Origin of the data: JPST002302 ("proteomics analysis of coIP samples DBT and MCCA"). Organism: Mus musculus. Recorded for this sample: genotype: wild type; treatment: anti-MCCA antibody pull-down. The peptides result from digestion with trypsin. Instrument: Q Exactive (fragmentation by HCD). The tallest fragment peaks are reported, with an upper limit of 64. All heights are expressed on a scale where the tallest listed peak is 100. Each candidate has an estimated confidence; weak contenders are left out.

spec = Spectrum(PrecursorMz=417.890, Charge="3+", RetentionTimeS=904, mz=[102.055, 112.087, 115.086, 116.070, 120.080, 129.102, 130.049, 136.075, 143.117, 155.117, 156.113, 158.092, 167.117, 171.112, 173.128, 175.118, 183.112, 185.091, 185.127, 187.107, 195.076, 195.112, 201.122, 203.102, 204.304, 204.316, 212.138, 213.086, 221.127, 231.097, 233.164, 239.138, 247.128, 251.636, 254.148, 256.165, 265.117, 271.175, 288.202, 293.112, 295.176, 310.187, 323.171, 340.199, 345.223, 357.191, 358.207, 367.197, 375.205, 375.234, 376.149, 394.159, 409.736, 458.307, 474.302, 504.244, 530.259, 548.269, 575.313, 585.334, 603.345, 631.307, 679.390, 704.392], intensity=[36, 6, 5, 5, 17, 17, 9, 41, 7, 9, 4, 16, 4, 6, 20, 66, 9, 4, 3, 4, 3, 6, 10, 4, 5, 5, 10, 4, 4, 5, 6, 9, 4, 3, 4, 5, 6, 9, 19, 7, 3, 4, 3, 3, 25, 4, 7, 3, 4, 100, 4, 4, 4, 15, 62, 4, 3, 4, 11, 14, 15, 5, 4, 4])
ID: [Delta:H(2)C(2)]-TKYETEVSLR
Confidence: 0.85
Close rivals: nothing close
Mods: an acetaldehyde adduct on the N-terminus; Bonds covered: 7 of 9; Source protein: Keratin, type I cuticular Ha5 (Krt35, Q497I4)
Ion assignments:
| m/z | ion |
|---|---|
| 175.12 | y1 |
| 288.20 | y2 |
| 375.23 | y3 |
| 474.30 | y4 |
| 603.35 | y5 |
| 704.39 | y6 |
| 256.17 | b2 |
| 548.27 | b4 |
| 158.09 | y1-NH3 |
| 271.18 | y2-NH3 |
| 358.21 | y3-NH3 |
| 585.33 | y5-H2O |
| 239.14 | b2-NH3 |
| 530.26 | b4-H2O |
| 631.31 | b5-H2O |
| 173.13 | int. SL-CO |
| 183.11 | int. SL-H2O |
| 187.11 | int. VS |
| 201.12 | int. SL |
| 203.10 | int. ET-CO |
| 213.09 | int. ET-H2O |
| 231.10 | int. ET |
| 265.12 | int. YE-CO |
| 293.11 | int. YE |
| 376.15 | int. YET-H2O |
| 394.16 | int. YET |
| 102.06 | imm E |
| 112.09 | imm R-NH3 |
| 136.08 | imm Y |